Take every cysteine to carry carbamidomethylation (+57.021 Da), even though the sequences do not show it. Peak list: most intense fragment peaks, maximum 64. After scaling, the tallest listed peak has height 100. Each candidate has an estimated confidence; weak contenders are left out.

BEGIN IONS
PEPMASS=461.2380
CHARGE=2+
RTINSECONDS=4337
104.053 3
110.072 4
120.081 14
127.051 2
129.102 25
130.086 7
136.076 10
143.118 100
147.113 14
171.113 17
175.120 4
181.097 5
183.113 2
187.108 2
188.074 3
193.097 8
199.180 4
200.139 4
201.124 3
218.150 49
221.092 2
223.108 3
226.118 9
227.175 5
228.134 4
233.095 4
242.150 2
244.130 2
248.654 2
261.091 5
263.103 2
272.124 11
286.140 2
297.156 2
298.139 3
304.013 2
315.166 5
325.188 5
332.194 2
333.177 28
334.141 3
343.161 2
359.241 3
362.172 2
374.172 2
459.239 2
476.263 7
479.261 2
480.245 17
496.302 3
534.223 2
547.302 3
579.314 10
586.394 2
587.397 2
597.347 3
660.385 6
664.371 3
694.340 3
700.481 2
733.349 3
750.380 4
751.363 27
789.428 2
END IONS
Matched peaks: 120.081 is Imm-F | 129.102 is y1-H2O | 130.086 is y1-NH3 | 143.118 is a2 | 147.113 is y1 | 171.113 is b2 | 200.139 is a3 | 201.124 is y2-NH3 | 218.150 is y2 | 228.134 is b3 | 263.103 is internal-FN[Deamidated] | 272.124 is internal-GDV | 286.140 is internal-LGD | 315.166 is y3-H2O | 333.177 is y3 | 334.141 is internal-FN[Deamidated]A | 343.161 is b4 | 362.172 is internal-DVF | 480.245 is y4 | 579.314 is y5 | 694.340 is y6 | 733.349 is y7-H2O | 751.363 is y7
Match: GLGDVFN[Deamidated]AK - 99%
Molecular formula: C41H64N10O14
Calculated mass: 920.4603 Da
Bonds covered: 7 of 8
Species: Helicobacter cinaedi
Precursor neutral mass: 920.461 Da
Order taken from the database: G1-L2

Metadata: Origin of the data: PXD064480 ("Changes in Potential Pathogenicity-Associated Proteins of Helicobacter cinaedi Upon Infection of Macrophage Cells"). Taxonomy: Helicobacter cinaedi CCUG 18818 = ATCC BAA-847. Bacterial cells lysed in SDS/urea, reduced with DTT, alkylated with iodoacetamide, trypsin digested, StageTip desalted; nanoLC on 50 cm C18 column, Q Exactive HF-X DDA top-15 HCD; Mascot and X! Tandem search. The digest was prepared with trypsin.